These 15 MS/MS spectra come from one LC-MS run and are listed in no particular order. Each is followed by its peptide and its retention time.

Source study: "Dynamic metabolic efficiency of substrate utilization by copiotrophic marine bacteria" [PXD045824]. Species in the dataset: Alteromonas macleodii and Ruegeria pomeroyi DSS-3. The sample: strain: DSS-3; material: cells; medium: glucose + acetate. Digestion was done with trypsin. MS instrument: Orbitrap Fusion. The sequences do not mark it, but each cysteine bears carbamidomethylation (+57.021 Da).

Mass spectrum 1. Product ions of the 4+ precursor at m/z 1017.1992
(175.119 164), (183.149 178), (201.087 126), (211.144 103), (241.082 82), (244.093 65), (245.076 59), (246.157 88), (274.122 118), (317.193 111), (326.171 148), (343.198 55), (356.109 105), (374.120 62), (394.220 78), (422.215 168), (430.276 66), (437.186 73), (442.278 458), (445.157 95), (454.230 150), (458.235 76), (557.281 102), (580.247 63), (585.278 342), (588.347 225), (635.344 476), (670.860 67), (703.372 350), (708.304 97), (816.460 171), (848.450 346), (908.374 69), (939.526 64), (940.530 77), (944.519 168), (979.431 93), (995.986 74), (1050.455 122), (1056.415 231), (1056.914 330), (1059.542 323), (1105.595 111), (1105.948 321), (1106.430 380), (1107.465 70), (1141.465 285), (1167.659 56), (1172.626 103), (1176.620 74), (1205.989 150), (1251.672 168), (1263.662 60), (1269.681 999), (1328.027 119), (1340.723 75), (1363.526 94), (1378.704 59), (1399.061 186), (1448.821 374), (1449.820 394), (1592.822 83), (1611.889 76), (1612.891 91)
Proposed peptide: NEQAHQAEAAYSEDEHADDVAEEDAAPLDQIDSALAAR
Match confidence: almost certain
Marked peaks:
y12 1269.681
y12(2+) 635.344
y7 703.372
b19(2+) iso1 1056.914
y10 1059.542
b20(2+) 1105.948
b21(2+) 1141.465
b19(2+) 1056.415
y6 588.347
b26(2+) 1399.061
PL-CO internal 183.149
y8 816.460
y12-H2O 1251.672
y9 944.519
y1 175.119
PLDQ internal 454.230
b22(2+) 1205.989
PLD internal 326.171
AE internal 201.087
b10 1050.455
b24(2+) 1328.027
y3 317.193
EDE-H2O internal 356.109
y11 1172.626
PL internal 211.144
b6 708.304
AEED internal 445.157
b25(2+) 1363.526
b9 979.431
y2 246.157
y13 1340.723
b8 908.374
y13(2+) 670.860
y4 430.276
b2 244.093
b5 580.247
EDE internal 374.120
ED internal 245.076
SALA internal 343.198
Likely also present: LCYFANSAGSIPGALYAEK, charge 2, m/z 1016.50; its peaks: b2 274.122, b3 437.186, y8 848.450, y11 1105.595, y12 1176.620, y13 1263.662
tR = 104.0 min

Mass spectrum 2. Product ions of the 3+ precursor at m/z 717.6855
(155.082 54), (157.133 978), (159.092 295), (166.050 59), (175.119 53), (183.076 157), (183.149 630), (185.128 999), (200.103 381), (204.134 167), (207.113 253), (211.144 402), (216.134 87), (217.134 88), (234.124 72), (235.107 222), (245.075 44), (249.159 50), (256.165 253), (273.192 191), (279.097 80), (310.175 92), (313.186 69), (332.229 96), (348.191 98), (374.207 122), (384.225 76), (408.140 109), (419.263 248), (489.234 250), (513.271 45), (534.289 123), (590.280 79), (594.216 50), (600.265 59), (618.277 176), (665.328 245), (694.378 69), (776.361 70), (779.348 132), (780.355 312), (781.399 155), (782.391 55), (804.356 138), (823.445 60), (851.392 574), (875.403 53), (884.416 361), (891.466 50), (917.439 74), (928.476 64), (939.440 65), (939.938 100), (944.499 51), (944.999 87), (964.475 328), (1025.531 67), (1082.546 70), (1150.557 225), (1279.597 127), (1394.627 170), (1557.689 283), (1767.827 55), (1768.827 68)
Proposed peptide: ALAQPIYDEWLADMDSKGK
Match confidence: almost certain
Marked peaks:
b2 185.128
a2 157.133
PI-CO internal 183.149
y8 851.392
PI internal 211.144
AQ internal 200.103
y15(2+) 884.416
y9 964.475
y7 780.355
immonium W 159.092
y13 1557.689
b3 256.165
PIYD internal 489.234
y4 419.263
y6 665.328
y10 1150.557
PIYDE internal 618.277
y12 1394.627
y2 204.134
PIYDEW internal 804.356
y13(2+) 779.348
y11 1279.597
y5 534.289
PIY internal 374.207
YDE internal 408.140
y16-NH3(2+) 939.938
y3 332.229
SK internal 216.134
YD internal 279.097
b4 384.225
LAQ internal 313.186
y15 iso1 1768.827
y16-H2O(2+) 939.440
y15 1767.827
y15-H2O(2+) 875.403
YDEW internal 594.216
DE internal 245.075
tR = 114.7 min

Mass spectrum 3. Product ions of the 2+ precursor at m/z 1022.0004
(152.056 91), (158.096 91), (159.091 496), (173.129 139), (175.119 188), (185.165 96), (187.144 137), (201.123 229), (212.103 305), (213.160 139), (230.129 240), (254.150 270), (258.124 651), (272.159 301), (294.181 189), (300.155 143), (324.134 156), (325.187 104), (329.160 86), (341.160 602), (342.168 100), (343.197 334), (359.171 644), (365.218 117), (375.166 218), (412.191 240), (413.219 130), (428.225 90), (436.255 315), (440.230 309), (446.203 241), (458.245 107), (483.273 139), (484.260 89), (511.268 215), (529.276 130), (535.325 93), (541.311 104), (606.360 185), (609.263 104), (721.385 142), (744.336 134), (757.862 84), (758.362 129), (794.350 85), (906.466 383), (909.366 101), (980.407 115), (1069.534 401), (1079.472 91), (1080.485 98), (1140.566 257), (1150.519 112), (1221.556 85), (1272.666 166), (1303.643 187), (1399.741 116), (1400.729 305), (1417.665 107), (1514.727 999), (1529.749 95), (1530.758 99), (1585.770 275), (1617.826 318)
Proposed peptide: WATVAPNYAYGQDAVAAFK
Match confidence: almost certain
Marked peaks:
y14 1514.727
b2 258.124
b3 359.171
b3-H2O 341.160
immonium W 159.091
y10 1069.534
y9 906.466
ATVA internal 343.197
y4 436.255
b4-H2O 440.230
PN internal 212.103
ATV internal 272.159
y15 1585.770
ATV-H2O internal 254.150
y11 1140.566
APNY internal 446.203
a2 230.129
TV internal 201.123
PNY internal 375.166
b5-H2O 511.268
y2 294.181
y6 606.360
y7 721.385
TV-CO internal 173.129
b5 529.276
y14(2+) iso1 758.362
y3 365.218
y13 1417.665
PNYAY internal 609.263
y5 535.325
y14(2+) 757.862
tR = 105.4 min

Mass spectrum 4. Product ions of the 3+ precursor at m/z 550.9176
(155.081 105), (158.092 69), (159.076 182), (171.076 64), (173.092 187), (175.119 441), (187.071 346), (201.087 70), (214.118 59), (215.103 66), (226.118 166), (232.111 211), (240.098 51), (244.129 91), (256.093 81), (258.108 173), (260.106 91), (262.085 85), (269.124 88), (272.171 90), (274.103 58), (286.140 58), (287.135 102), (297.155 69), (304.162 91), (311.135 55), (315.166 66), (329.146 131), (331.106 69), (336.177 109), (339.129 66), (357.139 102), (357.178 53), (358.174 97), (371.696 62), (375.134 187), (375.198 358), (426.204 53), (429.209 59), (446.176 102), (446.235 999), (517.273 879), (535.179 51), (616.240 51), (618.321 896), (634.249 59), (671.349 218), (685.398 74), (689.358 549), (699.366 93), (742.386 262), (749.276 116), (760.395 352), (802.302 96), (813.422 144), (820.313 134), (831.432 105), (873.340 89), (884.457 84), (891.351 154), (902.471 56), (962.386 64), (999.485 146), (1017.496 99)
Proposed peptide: ADSTCVDAAAATAAAER
Match confidence: almost certain
Marked peaks:
y4 446.235
y6 618.321
y5 517.273
y7 689.358
y1 175.119
y3 375.198
y8 760.395
b2 187.071
y8-H2O 742.386
y7-H2O 671.349
CV-CO internal 232.111
CVD internal 375.134
AT internal 173.092
a2 159.076
DAA internal 258.108
AAT-H2O internal 226.118
b9 891.351
y11-H2O 999.485
y9-H2O 813.422
b8 820.313
DAAA internal 329.146
b7 749.276
y7-H2O(2+) 336.177
AT-H2O internal 155.081
y9 831.432
y2-NH3 287.135
b4-H2O 357.139
y11 1017.496
y3-NH3 358.174
b8-H2O 802.302
AAT internal 244.129
y2 304.162
CV internal 260.106
b9-H2O 873.340
TC internal 262.085
y10-H2O 884.457
b3-H2O 256.093
AE internal 201.087
y1-NH3 158.092
VD internal 215.103
AAAT internal 315.166
b10 962.386
y8-H2O(2+) 371.696
y4-NH3 429.209
b6 634.249
AAA internal 214.118
VDA internal 286.140
b3 274.103
y10 902.471
VDAA internal 357.178
b6-H2O 616.240
b5 535.179
tR = 62.9 min

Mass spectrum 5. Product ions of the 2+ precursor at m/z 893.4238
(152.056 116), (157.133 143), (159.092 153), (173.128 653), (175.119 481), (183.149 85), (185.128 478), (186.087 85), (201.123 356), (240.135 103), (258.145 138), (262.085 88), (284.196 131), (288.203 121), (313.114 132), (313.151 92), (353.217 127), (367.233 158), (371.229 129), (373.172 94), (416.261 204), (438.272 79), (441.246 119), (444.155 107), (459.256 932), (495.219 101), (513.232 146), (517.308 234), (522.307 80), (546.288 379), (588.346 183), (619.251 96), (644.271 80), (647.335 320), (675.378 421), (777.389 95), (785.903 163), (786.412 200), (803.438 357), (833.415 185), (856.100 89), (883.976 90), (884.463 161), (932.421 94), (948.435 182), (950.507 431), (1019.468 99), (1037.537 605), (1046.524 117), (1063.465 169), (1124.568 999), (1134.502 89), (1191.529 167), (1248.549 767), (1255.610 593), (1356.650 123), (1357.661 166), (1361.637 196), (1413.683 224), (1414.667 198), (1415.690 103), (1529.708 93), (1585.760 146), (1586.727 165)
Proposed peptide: SLGDGTMSSFQSATGALR
Match confidence: almost certain
Marked peaks:
y11 1124.568
a2 173.128
y10 1037.537
y12 1255.610
y1 175.119
AL internal 185.128
y9 950.507
y7 675.378
y8 803.438
b2 201.123
y5 517.308
y14 1413.683
y4 416.261
y8-NH3 786.412
y6 588.346
y13 iso1 1357.661
b6-H2O 513.232
AL-CO internal 157.133
b3 258.145
y13 1356.650
y2 288.203
b3-H2O 240.135
b4 373.172
b7-H2O 644.271
tR = 94.0 min

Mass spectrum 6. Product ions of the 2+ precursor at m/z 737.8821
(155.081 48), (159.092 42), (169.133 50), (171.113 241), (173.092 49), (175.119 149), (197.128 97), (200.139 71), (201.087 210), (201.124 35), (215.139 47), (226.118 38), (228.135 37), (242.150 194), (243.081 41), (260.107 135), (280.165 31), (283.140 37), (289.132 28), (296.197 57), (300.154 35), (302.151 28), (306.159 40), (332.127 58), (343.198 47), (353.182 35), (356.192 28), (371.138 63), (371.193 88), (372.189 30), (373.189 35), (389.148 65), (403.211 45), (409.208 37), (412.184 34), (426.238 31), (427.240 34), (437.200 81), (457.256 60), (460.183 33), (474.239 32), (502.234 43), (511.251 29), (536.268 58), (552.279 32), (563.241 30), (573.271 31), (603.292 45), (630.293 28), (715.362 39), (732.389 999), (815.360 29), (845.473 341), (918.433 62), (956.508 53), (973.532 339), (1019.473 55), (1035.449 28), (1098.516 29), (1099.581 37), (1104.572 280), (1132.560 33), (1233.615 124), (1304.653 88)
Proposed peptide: GIAEMQLPVVMMR
Match confidence: almost certain
Marked peaks:
y6 732.389
y7 845.473
y8 973.532
y9 1104.572
b2 171.113
AE internal 201.087
b3 242.150
y1 175.119
MQ internal 260.107
y10 1233.615
PV internal 197.128
y11 1304.653
b4 371.193
y3 437.200
EMQ internal 389.148
EMQ-H2O internal 371.138
y4 536.268
AEM internal 332.127
PVV internal 296.197
y8-NH3 956.508
PV-CO internal 169.133
AE-CO internal 173.092
a4 343.198
b5 502.234
y2 306.159
y6-NH3 715.362
MQL internal 373.189
b4-H2O 353.182
PVVM internal 427.240
AEMQ internal 460.183
a5 474.239
b6 630.293
y2-NH3 289.132
tR = 113.2 min

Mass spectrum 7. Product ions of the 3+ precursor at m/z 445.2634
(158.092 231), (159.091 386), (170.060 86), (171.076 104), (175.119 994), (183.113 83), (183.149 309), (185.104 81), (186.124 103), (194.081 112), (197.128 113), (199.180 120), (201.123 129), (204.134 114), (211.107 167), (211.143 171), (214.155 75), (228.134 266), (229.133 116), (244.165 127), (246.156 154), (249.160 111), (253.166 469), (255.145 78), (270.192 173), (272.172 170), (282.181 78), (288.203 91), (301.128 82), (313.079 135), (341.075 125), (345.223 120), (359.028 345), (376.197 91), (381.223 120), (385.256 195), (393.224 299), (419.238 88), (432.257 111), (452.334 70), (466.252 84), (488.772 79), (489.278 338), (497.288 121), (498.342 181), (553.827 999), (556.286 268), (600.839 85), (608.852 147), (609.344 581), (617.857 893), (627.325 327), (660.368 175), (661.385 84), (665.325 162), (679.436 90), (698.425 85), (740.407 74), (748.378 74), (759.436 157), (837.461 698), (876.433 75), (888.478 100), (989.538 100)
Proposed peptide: VQIRPIAYFAR
Match confidence: almost certain
Marked peaks:
y9(2+) 553.827
y1 175.119
y10(2+) 617.857
y7 837.461
y10-NH3(2+) 609.344
y5 627.325
PI-CO internal 183.149
y3 393.224
y4 556.286
b2 228.134
y1-NH3 158.092
IR internal 270.192
PI internal 211.143
b2-NH3 211.107
y2 246.156
y8(2+) 497.288
b6-H2O(2+) 345.223
b4(2+) 249.160
y3-NH3 376.197
y7(2+) 419.238
y8-NH3(2+) 488.772
PIA internal 282.181
y6 740.407
tR = 84.2 min

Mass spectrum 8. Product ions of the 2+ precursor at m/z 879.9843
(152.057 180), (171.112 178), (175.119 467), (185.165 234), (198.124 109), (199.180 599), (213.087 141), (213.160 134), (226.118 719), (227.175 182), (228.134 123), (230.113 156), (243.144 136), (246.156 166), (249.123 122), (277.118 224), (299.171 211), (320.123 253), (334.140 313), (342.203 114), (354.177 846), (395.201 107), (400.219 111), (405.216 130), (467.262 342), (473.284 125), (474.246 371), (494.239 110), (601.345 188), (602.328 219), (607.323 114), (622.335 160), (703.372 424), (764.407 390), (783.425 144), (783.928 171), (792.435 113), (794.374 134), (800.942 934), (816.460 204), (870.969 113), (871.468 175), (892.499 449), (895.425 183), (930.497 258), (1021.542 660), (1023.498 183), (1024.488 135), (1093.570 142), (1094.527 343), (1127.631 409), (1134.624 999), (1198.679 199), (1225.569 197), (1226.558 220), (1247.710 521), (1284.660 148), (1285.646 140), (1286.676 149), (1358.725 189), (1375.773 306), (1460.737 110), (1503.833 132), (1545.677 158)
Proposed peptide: GTPQQIIEKYNQLAR
Match confidence: highly likely
Marked peaks:
y9 1134.624
y13(2+) 800.942
PQQ internal 354.177
y8 1021.542
y10 1247.710
y1 175.119
y7 892.499
y6 764.407
PQQI internal 467.262
y11 1375.773
y5 601.345
precursor-NH3(2+) 871.468
y2 246.156
y12 1503.833
a3 228.134
b6-H2O 607.323
precursor-H2O(2+) 870.969
y13-NH3(2+) 792.435
b5-H2O 494.239
Likely also present: VIDGFMAQTGDVQYGR, charge 2, m/z 878.92; its peaks: b2 213.160, y3 395.201, y7 794.374, y8 895.425, y10 1094.527, y11 1225.569
tR = 89.0 min

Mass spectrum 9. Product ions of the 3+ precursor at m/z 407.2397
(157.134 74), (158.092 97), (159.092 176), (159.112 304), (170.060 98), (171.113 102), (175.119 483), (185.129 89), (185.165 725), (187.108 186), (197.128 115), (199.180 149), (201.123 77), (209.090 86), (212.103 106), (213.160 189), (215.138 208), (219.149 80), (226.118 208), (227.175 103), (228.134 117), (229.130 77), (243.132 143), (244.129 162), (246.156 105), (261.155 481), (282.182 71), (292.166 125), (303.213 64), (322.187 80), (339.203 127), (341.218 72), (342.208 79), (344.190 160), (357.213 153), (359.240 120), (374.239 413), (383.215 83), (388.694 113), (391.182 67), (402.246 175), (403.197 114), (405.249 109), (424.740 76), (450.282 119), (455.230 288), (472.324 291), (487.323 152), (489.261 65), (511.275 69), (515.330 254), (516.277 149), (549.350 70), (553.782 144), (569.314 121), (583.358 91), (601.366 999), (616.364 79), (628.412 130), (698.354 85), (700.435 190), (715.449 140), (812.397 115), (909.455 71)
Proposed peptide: YKLAQEILNK
Match confidence: almost certain
Marked peaks:
y2 261.155
y3 374.239
y2-NH3 244.129
y3-NH3 357.213
y4 487.323
b2 292.166
b3 405.249
y5 616.364
Likely also present: SVIGIELPNEHREK, charge 4, m/z 405.97; its peaks: b2 187.108, y4 569.314, y5 698.354, y6 812.397, y7 909.455
tR = 67.6 min

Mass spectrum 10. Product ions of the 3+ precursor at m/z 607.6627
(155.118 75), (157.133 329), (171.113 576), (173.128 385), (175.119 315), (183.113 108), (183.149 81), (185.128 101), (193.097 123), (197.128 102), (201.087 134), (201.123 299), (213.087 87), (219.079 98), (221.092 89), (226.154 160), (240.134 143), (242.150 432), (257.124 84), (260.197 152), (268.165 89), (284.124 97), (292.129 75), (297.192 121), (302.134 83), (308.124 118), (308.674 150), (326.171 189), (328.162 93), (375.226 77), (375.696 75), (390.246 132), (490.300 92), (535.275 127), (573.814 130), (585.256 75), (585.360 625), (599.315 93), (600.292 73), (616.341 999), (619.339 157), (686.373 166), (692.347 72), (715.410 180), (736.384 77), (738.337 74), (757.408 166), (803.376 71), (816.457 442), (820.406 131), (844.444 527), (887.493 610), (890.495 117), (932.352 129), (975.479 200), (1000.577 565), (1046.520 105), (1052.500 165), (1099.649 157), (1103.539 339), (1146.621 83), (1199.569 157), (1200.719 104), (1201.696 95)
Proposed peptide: LSGYAETVLATVPESKR
Match confidence: almost certain
Marked peaks:
y5 616.341
y8 887.493
y9 1000.577
y7 816.457
a2 173.128
y1 175.119
b2 201.123
VPE internal 326.171
y6 715.410
y10 1099.649
y5(2+) 308.674
b3-H2O 240.134
y3 390.246
SGY internal 308.124
b2-H2O 183.113
AET-H2O internal 284.124
y5-NH3 599.315
AET internal 302.134
GYA internal 292.129
Likely also present: AIGAQALFGEKYGDEVR, charge 3, m/z 608.65; its peaks: b2 185.128, b3 242.150, y6 738.337, y9 1052.500, y10 1199.569
tR = 86.3 min

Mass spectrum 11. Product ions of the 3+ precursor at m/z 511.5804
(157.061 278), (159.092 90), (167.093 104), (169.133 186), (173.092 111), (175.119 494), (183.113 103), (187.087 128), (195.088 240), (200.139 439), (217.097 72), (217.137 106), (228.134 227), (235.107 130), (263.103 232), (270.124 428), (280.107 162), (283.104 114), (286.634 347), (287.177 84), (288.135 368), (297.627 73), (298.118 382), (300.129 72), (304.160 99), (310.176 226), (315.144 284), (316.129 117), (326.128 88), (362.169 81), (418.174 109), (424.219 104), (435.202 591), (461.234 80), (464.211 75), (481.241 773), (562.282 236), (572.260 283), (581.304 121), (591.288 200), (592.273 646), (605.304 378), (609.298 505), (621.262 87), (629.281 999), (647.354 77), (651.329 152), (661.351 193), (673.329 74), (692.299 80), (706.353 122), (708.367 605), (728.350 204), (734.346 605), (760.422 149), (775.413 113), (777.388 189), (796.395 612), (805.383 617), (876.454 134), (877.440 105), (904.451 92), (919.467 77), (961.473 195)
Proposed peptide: LGRYDEAVGHMER
Match confidence: almost certain
Marked peaks:
y5 629.281
b9(2+) 481.241
b7 805.383
b6 734.346
y3 435.202
y1 175.119
b5 605.304
y4(2+) 286.634
y5(2+) 315.144
y4 572.260
AVG internal 228.134
y6 728.350
b9 961.473
a7 777.388
a8 876.454
a6 706.353
y3-NH3 418.174
y2 304.160
b8 904.451
GHM internal 326.128
Likely also present: FDVVTGEQK, charge 2, m/z 511.76; its peaks: b2 263.103, b3 362.169, y4 461.234, y5 562.282, y6 661.351, y7 760.422
tR = 50.9 min

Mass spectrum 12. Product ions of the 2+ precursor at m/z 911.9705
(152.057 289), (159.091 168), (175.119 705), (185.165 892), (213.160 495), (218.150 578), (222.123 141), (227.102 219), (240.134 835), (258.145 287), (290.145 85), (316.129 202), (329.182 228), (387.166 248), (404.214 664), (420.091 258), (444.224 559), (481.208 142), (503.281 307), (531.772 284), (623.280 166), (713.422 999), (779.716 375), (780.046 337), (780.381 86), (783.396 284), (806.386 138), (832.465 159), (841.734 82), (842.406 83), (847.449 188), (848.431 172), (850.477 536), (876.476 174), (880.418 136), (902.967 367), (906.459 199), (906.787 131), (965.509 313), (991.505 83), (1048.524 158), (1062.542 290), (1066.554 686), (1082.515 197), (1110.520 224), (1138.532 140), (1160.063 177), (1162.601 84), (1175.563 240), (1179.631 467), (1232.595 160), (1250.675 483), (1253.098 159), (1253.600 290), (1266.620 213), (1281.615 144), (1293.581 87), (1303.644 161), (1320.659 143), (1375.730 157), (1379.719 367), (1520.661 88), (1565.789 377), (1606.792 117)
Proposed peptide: EKWEALTDHPLVGEAK
Match confidence: almost certain
Marked peaks:
y7 713.422
LV-CO internal 185.165
b2-H2O 240.134
y10 1066.554
y4 404.214
y2 218.150
b3 444.224
y8 850.477
LV internal 213.160
y12 1250.675
y11 1179.631
y14 1565.789
y13 1379.719
precursor-H2O(2+) 902.967
y9 965.509
y5 503.281
b2 258.145
y14(2+) 783.396
WEA internal 387.166
y3-H2O 329.182
b9 1110.520
WE internal 316.129
y15(2+) 847.449
immonium W 159.091
y8-H2O 832.465
b11 1320.659
y11-NH3 1162.601
tR = 76.4 min

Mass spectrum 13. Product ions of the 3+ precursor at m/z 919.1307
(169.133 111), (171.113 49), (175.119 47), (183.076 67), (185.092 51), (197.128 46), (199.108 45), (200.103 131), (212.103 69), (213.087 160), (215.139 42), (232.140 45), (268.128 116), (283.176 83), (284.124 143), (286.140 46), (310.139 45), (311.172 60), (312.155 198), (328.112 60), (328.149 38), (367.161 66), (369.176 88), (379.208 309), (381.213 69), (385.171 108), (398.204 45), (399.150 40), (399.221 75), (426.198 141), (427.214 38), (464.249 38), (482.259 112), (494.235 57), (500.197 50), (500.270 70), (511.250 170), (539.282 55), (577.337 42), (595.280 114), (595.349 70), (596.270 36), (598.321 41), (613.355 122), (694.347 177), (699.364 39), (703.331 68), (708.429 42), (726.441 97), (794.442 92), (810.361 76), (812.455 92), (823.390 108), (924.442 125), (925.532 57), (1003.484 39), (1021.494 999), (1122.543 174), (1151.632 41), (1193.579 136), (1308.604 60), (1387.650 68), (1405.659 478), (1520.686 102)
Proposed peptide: AQPSTLTLIGGPVDPDATPTEVTDFGR
Match confidence: almost certain
Marked peaks:
y9 1021.494
y13 1405.659
y3 379.208
PVD internal 312.155
y6 694.347
y10 1122.543
y9(2+) 511.250
DP internal 213.087
PDA internal 284.124
y11 1193.579
b2 200.103
y8 924.442
PSTLTL internal 613.355
PST-H2O internal 268.128
y5 595.280
PV-CO internal 169.133
PDAT internal 385.171
y7 823.390
y14 1520.686
b8 812.455
b8-H2O 794.442
GPVD internal 369.176
PSTL internal 399.221
PSTLT internal 500.270
GGP internal 212.103
y13(2+) 703.331
y13-H2O 1387.650
b2-NH3 183.076
b4-NH3 367.161
GGPV internal 311.172
y12 1308.604
DPD internal 328.112
y4 494.235
b9 925.532
PS internal 185.092
IG internal 171.113
y1 175.119
PST internal 286.140
PV internal 197.128
TP internal 199.108
y2 232.140
PTE-H2O internal 310.139
TL internal 215.139
b6 598.321
DPDA internal 399.150
y9-H2O 1003.484
b7 699.364
PTE internal 328.149
tR = 113.3 min

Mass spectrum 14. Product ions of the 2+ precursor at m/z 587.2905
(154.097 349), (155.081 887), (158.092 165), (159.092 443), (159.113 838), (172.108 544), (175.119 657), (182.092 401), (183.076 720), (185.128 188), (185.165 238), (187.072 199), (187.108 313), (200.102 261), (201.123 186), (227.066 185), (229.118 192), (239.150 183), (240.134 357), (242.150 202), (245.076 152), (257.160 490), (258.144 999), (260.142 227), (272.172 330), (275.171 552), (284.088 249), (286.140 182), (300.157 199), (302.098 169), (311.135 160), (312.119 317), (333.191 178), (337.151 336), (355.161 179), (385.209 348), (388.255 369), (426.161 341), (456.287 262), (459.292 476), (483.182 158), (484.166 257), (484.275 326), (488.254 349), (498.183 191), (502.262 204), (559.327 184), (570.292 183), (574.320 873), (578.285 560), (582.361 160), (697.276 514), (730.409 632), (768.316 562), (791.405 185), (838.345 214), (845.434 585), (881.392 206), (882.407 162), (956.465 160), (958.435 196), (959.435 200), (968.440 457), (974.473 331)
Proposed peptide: QAEDGVDALQK
Match confidence: almost certain
Marked peaks:
y2-NH3 258.144
y5 574.320
b2-NH3 183.076
y7 730.409
y8 845.434
b8-H2O 768.316
precursor-H2O(2+) 578.285
y2 275.171
a2 172.108
b7-H2O 697.276
y2-H2O 257.160
y4 459.292
b2-H2O 182.092
y3 388.255
b4-H2O 426.161
y9 974.473
b3-NH3 312.119
b2 200.102
b5-NH3 484.166
EDG-H2O internal 284.088
b9-H2O 881.392
LQ internal 242.150
DA internal 187.072
DAL internal 300.157
AL internal 185.128
ED-H2O internal 227.066
VDA internal 286.140
EDG internal 302.098
y9-H2O 956.465
b3-H2O 311.135
b5-H2O 483.182
ED internal 245.076
tR = 46.4 min

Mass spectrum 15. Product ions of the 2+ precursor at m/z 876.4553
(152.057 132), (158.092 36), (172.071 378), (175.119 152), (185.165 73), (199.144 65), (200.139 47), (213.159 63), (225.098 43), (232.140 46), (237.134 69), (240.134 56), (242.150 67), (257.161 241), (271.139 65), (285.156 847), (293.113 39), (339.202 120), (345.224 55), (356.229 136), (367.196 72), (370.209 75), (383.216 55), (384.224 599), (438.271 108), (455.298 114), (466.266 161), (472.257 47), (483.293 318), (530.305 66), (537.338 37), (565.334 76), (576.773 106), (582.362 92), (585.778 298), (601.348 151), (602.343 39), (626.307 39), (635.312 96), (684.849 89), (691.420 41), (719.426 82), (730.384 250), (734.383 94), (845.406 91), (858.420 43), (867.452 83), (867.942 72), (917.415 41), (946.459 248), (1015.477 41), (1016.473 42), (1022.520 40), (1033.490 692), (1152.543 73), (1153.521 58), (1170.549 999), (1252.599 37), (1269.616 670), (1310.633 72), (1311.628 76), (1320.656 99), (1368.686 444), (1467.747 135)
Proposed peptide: GNIVVVHSTDEAGQLGR
Match confidence: almost certain
Marked peaks:
y11 1170.549
b3 285.156
y10 1033.490
y12 1269.616
b4 384.224
y13 1368.686
b2 172.071
b5 483.293
y11(2+) 585.778
y7 730.384
y9 946.459
a3 257.161
b5-NH3 466.266
y1 175.119
a4 356.229
y14 1467.747
a5 455.298
y11-H2O(2+) 576.773
y12(2+) 635.312
y14(2+) 734.383
b6 582.362
y8 845.406
y13(2+) 684.849
precursor-H2O(2+) 867.452
b7 719.426
b6-NH3 565.334
AGQL internal 370.209
IV-CO internal 185.165
y11-H2O 1152.543
precursor-NH3(2+) 867.942
b4-NH3 367.196
VH internal 237.134
QL internal 242.150
y5 530.305
VV internal 199.144
IV internal 213.159
y11-NH3 1153.521
y3 345.224
y2 232.140
HS internal 225.098
y10-NH3 1016.473
y10-H2O 1015.477
a7 691.420
b10 1022.520
y12-H2O(2+) 626.307
y12-NH3 1252.599
y1-NH3 158.092
tR = 61.3 min